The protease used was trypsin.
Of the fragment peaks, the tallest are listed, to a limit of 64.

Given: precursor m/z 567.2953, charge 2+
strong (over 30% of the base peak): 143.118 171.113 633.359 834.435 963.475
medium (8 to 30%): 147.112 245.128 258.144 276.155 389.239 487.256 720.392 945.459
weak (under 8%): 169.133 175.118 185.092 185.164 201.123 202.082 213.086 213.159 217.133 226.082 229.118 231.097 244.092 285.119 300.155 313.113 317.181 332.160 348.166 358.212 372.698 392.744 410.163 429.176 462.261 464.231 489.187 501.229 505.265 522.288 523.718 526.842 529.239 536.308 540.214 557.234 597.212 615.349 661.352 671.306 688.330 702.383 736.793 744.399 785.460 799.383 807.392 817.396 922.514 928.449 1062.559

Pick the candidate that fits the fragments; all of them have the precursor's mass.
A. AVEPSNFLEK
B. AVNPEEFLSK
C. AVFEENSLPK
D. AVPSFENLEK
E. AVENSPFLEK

Selected: E, AVENSPFLEK.

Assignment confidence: very strong
Ion assignments:
y1: 147.11
y2: 276.16
y3: 389.24
y4: 536.31
y5: 633.36
y5++: 317.18
y6: 720.39
y7: 834.44
y8: 963.48
b2: 171.11
b3: 300.16
b5: 501.23
y2-H2O: 258.14
y5-H2O: 615.35
y6-H2O: 702.38
y8-H2O: 945.46
a2: 143.12
int SP: 185.09
int VE-CO: 201.12
int NS: 202.08
int PF-CO: 217.13
int EN-H2O: 226.08
int VE: 229.12
int EN: 244.09
int PF: 245.13
int SPF: 332.16
int PFL: 358.21
int PFLE: 487.26